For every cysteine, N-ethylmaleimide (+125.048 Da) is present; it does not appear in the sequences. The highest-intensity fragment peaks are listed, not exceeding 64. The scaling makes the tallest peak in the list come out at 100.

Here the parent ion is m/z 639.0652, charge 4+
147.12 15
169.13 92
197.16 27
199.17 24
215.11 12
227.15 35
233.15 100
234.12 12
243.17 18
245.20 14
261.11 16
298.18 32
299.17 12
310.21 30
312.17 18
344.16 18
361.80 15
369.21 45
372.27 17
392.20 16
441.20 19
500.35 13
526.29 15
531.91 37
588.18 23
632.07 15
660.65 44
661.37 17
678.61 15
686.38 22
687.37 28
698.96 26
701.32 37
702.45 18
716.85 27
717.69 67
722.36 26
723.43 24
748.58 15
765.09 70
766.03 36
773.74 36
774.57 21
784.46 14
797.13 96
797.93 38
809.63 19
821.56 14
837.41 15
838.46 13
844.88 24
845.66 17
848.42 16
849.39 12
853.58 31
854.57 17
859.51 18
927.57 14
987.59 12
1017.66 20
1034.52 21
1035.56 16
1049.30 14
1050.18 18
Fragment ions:
147.12	y1 +K
310.21	y2 +Y
526.29	y4 +SE
722.36	y6 +PV
361.80	y6^2+
859.51	y7 +H
987.59	y8 +K
698.96	y11^2+ +M[Oxidation]FD
748.58	y12^2+ +V
797.13	y13^2+ +P
531.91	y13^3+
853.58	y14^2+ +L
765.09	y19^3+
261.11	b2 +M[Oxidation]L
701.32	b6
848.42	b7 +F
243.17	b2-18
717.69	b12-18^2+
233.15	a2
1049.30	y17^2+ or b18-18^2+
702.45	b6 iso1
Leading candidate: M[Oxidation]LPVDEFLPVM[Oxidation]FDKHPVSEYK, probability 0.99
Mods: oxidation on M1 and oxidation on M11; Formula: C118H177N25O34S2; Calculated mass: 2552.2331 Da; Error: -0.6 ppm; Backbone bonds with an ion: 12 of 20; Protein: Procollagen galactosyltransferase 1 (COLGALT1, Q8NBJ5); Species: Homo sapiens; Order taken from the database: M1-L2, P3-E6, M11-D13, P16-V17, S18-E19

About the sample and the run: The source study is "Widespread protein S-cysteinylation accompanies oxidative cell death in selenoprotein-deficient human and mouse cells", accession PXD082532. The study covers Homo sapiens and Mus musculus. Experimental condition: extract: in-gel tryptic digest. Proteolysis was carried out with trypsin. For these measurements the instrument was Orbitrap Fusion Lumos and fragmentation was done by HCD. Fragment tolerance: 0.5 m/z.